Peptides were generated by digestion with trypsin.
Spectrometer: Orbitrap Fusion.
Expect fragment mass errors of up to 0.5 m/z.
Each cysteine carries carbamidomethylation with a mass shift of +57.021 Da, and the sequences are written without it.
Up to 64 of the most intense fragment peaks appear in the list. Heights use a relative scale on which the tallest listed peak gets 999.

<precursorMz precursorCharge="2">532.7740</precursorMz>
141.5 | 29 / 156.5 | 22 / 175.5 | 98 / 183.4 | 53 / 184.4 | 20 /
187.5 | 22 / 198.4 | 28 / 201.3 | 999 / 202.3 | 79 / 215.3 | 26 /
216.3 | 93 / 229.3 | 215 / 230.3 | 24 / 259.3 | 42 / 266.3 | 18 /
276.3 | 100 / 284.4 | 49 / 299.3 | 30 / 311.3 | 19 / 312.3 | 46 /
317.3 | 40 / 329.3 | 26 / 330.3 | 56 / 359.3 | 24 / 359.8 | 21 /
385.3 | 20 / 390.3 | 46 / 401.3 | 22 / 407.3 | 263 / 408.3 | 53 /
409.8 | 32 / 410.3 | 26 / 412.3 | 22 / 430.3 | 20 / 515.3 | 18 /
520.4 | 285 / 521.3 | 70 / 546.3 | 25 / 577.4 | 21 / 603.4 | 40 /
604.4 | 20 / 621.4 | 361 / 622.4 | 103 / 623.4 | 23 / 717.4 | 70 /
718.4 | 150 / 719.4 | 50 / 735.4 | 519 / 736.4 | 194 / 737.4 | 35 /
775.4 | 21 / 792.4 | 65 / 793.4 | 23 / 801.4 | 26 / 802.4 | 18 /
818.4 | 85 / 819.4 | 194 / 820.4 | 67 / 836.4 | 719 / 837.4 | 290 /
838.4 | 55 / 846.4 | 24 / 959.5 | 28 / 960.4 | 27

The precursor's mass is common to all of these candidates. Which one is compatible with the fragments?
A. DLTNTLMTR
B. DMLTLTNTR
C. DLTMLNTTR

A, sequence DLTNTLMTR. b and y ions matched: 10 for A, 7 for B and 7 for C.

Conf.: 99%
Peak annotations: {"175.5": "y1", "201.3": "a2", "229.3": "b2", "259.3": "y2-NH3", "276.3": "y2", "312.3": "b3-H2O", "330.3": "b3", "390.3": "y3-NH3", "407.3": "y3", "408.3": "y3 isotope", "520.4": "y4", "521.3": "y4 isotope", "603.4": "y5-H2O", "621.4": "y5", "622.4": "y5 isotope", "717.4": "y6-H2O", "718.4": "y6-NH3", "719.4": "y6-NH3 isotope", "735.4": "y6", "736.4": "y6 isotope", "818.4": "y7-H2O", "819.4": "y7-NH3", "820.4": "y7-NH3 isotope", "836.4": "y7", "837.4": "y7 isotope"}